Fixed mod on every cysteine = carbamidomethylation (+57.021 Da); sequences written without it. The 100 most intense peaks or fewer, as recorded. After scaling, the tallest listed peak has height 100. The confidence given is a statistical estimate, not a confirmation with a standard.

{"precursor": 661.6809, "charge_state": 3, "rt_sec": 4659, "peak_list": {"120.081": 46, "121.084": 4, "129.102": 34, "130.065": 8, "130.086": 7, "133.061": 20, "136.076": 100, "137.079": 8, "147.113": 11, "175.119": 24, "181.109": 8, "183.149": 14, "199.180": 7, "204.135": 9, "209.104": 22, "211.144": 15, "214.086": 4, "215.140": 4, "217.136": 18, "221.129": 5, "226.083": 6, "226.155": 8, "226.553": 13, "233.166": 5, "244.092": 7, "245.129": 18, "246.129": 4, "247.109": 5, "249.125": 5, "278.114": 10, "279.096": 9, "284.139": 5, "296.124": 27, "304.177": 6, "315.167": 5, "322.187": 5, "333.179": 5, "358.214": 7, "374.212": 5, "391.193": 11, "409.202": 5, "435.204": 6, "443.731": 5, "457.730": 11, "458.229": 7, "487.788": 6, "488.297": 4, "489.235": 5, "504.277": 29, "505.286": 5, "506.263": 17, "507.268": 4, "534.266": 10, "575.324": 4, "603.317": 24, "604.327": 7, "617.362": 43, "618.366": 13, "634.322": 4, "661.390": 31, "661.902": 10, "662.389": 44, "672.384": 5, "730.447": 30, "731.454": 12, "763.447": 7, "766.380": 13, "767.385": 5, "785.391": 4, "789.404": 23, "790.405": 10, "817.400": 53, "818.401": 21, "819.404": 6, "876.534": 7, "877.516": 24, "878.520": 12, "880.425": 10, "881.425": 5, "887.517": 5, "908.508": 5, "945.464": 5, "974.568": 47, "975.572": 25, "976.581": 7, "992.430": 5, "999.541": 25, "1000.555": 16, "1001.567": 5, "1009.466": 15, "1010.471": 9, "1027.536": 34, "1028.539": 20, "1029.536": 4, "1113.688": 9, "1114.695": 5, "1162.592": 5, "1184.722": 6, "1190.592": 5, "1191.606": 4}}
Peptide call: KM(ox)EVVYNEPFILITDR (0.99)
Modified residues: oxidation on M2
Elemental formula: C90H143N21O27S
Theoretical neutral mass: 1982.0183 Da
Precursor mass error: +1.3 ppm
Explained intensity: 40%
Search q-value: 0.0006
Organism: Fervidobacterium pennivorans
Observed mass: 1982.021 Da
Residues whose order the peaks leave open: K1-V5, T14-D15
Ion assignments:
Imm-F 120.081
Imm-F iso1 121.084
Imm-Y 136.076
Imm-Y iso1 137.079
y1 175.119
int(PFI) 358.214
y3 391.193
y8(2+) 487.788
y4 504.277
a5 575.324
b5 603.317
y5 617.362
y5 iso1 618.366
y6 730.447
y6 iso1 731.454
b6 766.380
b6 iso1 767.385
y7 877.516
y7 iso1 878.520
b7 880.425
b7 iso1 881.425
b8-64 945.464
y8 974.568
y8 iso1 975.572
y8 iso2 976.581
b8 1009.466
b8 iso1 1010.471

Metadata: Species sampled: Fervidobacterium pennivorans DSM 9078. Conditions of this sample: strain: DSM 9078; genome: CP003260. Enzyme used for proteolysis: trypsin. Analysis was carried out on Orbitrap Exploris 480.